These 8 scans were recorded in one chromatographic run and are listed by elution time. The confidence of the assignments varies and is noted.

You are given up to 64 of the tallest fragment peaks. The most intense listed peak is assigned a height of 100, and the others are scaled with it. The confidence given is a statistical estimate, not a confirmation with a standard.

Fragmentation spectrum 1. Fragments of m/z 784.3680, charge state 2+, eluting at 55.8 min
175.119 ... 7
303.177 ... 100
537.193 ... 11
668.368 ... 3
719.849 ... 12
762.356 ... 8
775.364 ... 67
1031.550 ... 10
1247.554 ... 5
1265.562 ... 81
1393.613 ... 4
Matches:
- EAAQDIQLGTTDQR + a sodium ion in place of a proton (+21.982 Da) (site open) (prob. 0.35)
Labelled peaks: {"175.119": "y1", "303.177": "y2", "537.193": "b5", "775.364": "parent-H2O²⁺", "1031.550": "y9", "1247.554": "b12-H2O", "1265.562": "b12", "1393.613": "b13"}

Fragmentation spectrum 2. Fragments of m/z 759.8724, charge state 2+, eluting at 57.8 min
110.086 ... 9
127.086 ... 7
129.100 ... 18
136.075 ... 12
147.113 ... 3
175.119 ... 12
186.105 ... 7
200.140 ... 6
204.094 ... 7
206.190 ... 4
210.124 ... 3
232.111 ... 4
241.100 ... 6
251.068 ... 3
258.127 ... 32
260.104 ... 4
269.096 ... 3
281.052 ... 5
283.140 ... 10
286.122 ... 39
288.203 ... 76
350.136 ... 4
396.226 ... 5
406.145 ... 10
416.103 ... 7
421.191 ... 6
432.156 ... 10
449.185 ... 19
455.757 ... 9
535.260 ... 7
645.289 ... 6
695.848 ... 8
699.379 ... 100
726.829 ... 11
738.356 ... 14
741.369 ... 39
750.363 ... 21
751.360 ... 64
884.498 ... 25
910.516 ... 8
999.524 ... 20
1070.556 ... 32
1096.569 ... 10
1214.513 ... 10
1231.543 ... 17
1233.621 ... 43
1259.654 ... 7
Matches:
- [+26.0157]-QMYADGKPQADIR (prob. 0.55)
Labelled peaks: {"127.086": "a1", "136.075": "imm Y", "175.119": "y1", "258.127": "a2", "269.096": "b2-NH3", "286.122": "b2", "288.203": "y2", "350.136": "int. YAD", "421.191": "a3", "432.156": "b3-NH3", "449.185": "b3", "699.379": "y6", "751.360": "parent-NH3²⁺", "884.498": "y8", "999.524": "y9", "1070.556": "y10", "1214.513": "b11-NH3", "1231.543": "b11", "1233.621": "y11"}

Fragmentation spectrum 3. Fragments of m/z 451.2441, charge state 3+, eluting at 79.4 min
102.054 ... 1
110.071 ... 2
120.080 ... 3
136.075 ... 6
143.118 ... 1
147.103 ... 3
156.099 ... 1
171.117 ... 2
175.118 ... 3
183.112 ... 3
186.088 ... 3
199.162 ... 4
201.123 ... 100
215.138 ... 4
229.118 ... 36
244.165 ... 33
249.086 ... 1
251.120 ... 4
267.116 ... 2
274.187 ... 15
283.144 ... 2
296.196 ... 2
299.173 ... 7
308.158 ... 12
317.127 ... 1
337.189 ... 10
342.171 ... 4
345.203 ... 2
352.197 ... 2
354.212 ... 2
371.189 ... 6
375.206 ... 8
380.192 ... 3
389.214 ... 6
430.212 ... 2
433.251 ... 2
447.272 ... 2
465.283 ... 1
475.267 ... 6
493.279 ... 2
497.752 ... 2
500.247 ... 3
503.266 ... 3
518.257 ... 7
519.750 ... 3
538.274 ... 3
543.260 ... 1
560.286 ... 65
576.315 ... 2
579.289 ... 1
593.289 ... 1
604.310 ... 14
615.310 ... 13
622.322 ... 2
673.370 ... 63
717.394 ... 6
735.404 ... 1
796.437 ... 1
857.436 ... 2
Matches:
- EILHELPEDVR selected as M+2 (prob. 0.99)
Labelled peaks: {"102.054": "a1", "110.071": "imm H", "175.118": "y1", "215.138": "a2", "251.120": "y4-NH3²⁺", "274.187": "y2", "308.158": "y5²⁺", "380.192": "int. LHE", "389.214": "y3", "465.283": "a4", "475.267": "b4-H2O", "493.279": "b4", "497.752": "y8²⁺", "500.247": "y4-H2O", "518.257": "y4", "604.310": "b5-H2O", "615.310": "y5", "622.322": "b5", "717.394": "b6-H2O", "735.404": "b6", "857.436": "y7"}

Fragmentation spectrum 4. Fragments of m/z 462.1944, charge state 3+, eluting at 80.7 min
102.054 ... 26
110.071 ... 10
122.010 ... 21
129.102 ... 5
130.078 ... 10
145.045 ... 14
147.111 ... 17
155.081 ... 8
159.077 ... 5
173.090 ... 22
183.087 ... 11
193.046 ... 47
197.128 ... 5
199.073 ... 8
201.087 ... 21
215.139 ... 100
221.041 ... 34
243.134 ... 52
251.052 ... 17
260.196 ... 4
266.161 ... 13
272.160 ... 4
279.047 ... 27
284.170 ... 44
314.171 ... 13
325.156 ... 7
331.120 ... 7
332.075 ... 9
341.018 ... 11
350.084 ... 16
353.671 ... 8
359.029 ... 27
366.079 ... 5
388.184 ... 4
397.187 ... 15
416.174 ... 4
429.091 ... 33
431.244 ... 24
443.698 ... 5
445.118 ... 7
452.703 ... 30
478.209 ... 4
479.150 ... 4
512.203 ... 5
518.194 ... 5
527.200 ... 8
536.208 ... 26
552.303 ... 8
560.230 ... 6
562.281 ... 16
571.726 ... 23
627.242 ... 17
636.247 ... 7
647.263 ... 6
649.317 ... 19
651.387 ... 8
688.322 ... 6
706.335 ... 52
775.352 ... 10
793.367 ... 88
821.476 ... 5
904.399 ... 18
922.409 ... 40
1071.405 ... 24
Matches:
- LEAC[+45.9877]ESGSMFHK (prob. 0.99)
Labelled peaks: {"102.054": "imm E", "110.071": "imm H", "129.102": "y1-H2O", "147.111": "y1", "173.090": "int. EA-CO", "193.046": "int. AC[+45.9877]-CO", "201.087": "int. EA", "215.139": "a2", "221.041": "int. AC[+45.9877]", "243.134": "b2", "251.052": "int. C[+45.9877]E-CO", "266.161": "y2-H2O", "279.047": "int. C[+45.9877]E", "284.170": "y2", "314.171": "b3", "325.156": "y5²⁺", "332.075": "int. EAC[+45.9877]-H2O", "350.084": "int. EAC[+45.9877]", "353.671": "y6²⁺", "366.079": "int. C[+45.9877]ES", "388.184": "y7-H2O²⁺", "397.187": "y7²⁺", "416.174": "int. MFH", "431.244": "y3", "452.703": "y8-H2O²⁺", "527.200": "y9-H2O²⁺", "536.208": "y9²⁺", "562.281": "y4", "571.726": "y10²⁺", "627.242": "y11-H2O²⁺", "636.247": "y11²⁺", "649.317": "y5", "688.322": "y6-H2O", "706.335": "y6", "775.352": "y7-H2O", "793.367": "y7", "904.399": "y8-H2O", "922.409": "y8", "1071.405": "y9"}

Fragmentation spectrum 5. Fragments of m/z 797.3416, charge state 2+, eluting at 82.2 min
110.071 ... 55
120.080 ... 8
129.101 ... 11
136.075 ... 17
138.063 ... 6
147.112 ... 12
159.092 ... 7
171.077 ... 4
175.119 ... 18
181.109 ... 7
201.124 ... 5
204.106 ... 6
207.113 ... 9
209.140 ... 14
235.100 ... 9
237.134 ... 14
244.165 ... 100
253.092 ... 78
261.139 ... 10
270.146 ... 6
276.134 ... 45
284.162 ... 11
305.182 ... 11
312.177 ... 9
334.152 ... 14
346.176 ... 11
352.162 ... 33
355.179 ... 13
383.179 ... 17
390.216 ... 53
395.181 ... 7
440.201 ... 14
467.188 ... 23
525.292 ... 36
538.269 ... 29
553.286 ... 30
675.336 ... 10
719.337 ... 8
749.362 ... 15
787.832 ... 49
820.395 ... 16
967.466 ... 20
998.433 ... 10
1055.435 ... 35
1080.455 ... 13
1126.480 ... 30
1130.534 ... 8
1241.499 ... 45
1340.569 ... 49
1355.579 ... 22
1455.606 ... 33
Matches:
- HDVDAGEC[+45.9877]NGVFQR selected as M+1 (prob. 0.90)
Labelled peaks: {"110.071": "imm H", "120.080": "imm F", "175.119": "y1", "253.092": "b2", "276.134": "int. FQ", "334.152": "b3-H2O", "352.162": "b3", "467.188": "b4", "787.832": "parent-H2O²⁺", "1055.435": "y9", "1126.480": "y10", "1241.499": "y11", "1340.569": "y12", "1455.606": "y13"}

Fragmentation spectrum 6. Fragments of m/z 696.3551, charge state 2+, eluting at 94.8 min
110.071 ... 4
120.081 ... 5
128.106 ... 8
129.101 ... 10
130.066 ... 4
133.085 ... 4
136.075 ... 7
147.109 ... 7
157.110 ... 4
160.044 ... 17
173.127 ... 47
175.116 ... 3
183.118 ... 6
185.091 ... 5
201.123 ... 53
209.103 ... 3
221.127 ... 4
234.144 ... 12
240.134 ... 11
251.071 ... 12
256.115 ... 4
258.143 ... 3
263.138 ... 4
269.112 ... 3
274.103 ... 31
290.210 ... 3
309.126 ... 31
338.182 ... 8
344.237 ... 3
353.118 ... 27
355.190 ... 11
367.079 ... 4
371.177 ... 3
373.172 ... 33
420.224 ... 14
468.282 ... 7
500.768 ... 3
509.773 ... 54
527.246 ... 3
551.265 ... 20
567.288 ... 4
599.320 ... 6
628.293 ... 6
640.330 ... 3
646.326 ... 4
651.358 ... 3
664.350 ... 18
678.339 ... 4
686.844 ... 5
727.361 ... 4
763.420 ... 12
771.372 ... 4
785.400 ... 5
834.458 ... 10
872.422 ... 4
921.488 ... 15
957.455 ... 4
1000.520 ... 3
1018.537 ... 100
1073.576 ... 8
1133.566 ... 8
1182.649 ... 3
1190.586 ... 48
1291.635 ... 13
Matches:
- VTGDPSAVIMWSK selected as M+1 (prob. 0.99)
Labelled peaks: {"129.101": "y1-H2O", "173.127": "a2", "185.091": "int. PS", "201.123": "b2", "234.144": "y2", "240.134": "b3-H2O", "258.143": "b3", "274.103": "int. TGD", "373.172": "b4", "420.224": "y3", "468.282": "int. PSAVI", "500.768": "y9-H2O²⁺", "509.773": "y9²⁺", "551.265": "y4", "567.288": "y10²⁺", "599.320": "int. PSAVIM", "628.293": "b7", "646.326": "y12²⁺", "664.350": "y5", "686.844": "parent-H2O²⁺", "727.361": "b8", "763.420": "y6", "834.458": "y7", "921.488": "y8", "1000.520": "y9-H2O", "1018.537": "y9", "1133.566": "y10", "1190.586": "y11", "1291.635": "y12"}

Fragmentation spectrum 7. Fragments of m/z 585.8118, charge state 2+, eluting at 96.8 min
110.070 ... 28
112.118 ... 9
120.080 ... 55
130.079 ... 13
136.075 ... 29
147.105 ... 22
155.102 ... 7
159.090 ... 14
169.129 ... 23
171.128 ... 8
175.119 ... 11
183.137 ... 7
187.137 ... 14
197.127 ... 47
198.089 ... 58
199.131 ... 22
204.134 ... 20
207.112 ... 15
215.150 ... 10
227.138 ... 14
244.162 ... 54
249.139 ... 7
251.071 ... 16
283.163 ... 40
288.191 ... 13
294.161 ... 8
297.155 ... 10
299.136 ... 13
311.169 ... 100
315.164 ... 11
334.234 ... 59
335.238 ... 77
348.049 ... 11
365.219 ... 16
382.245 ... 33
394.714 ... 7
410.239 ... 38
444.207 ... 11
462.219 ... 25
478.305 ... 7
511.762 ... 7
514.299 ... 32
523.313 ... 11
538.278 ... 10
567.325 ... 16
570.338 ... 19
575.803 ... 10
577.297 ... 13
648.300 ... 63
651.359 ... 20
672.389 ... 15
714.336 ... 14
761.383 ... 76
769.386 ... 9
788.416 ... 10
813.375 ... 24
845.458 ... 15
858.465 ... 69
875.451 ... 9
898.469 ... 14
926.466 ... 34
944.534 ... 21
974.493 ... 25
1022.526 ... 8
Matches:
- [+26.0157]-LGNVLWEEGK (prob. 0.85)
Labelled peaks: {"159.090": "imm W", "197.127": "b2", "204.134": "y2", "311.169": "b3", "315.164": "y3-H2O", "382.245": "a4", "410.239": "b4", "444.207": "y4-H2O", "462.219": "y4", "577.297": "parent-NH3²⁺", "648.300": "y5", "761.383": "y6", "974.493": "y8"}

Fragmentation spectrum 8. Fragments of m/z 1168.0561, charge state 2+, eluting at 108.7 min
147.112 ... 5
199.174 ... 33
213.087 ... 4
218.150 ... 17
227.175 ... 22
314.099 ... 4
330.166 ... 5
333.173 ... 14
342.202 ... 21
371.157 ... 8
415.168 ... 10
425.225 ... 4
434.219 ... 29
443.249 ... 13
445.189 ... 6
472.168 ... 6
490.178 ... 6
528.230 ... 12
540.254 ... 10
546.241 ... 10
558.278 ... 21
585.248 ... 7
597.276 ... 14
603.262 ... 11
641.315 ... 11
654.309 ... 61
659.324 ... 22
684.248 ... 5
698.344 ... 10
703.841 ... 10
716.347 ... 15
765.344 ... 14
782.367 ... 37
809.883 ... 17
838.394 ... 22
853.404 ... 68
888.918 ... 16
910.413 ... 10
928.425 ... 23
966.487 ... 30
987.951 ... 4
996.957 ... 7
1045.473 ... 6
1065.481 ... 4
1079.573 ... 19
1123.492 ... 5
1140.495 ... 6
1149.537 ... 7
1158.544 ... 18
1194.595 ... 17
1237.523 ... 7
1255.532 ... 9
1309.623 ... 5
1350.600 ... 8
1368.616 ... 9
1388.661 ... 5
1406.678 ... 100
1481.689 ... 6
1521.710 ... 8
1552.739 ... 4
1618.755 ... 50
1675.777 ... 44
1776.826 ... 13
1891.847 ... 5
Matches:
- LIDTDTGPDPDDLLAQGYTDAK selected as M+1 (prob. 0.99)
Labelled peaks: {"147.112": "y1", "213.087": "int. PD", "218.150": "y2", "227.175": "b2", "330.166": "int. IDT", "333.173": "y3", "342.202": "b3", "371.157": "int. DTGP", "434.219": "y4", "443.249": "b4", "445.189": "int. IDTD", "558.278": "b5", "641.315": "b6-H2O", "654.309": "y6", "659.324": "b6", "703.841": "y13²⁺", "716.347": "b7", "765.344": "y7-NH3", "782.367": "y7", "809.883": "y15²⁺", "838.394": "y16²⁺", "853.404": "y8", "888.918": "y17²⁺", "910.413": "b9-H2O", "928.425": "b9", "966.487": "y9", "987.951": "y19-H2O²⁺", "996.957": "y19²⁺", "1079.573": "y10", "1140.495": "b11", "1158.544": "parent-H2O²⁺", "1194.595": "y11", "1237.523": "b12-H2O", "1255.532": "b12", "1309.623": "y12", "1350.600": "b13-H2O", "1368.616": "b13", "1388.661": "y13-H2O", "1406.678": "y13", "1481.689": "b14", "1521.710": "y14", "1552.739": "b15", "1618.755": "y15", "1675.777": "y16", "1776.826": "y17", "1891.847": "y18"}

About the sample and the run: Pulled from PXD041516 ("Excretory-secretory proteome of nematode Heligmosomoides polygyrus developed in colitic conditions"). The sample analysed here came from Heligmosomoides polygyrus bakeri. Sample details: material: excretory-secretory products; time: L4 stage (6 days post infection). The digesting enzyme was trypsin. The mass spectrometer was LTQ Orbitrap Elite.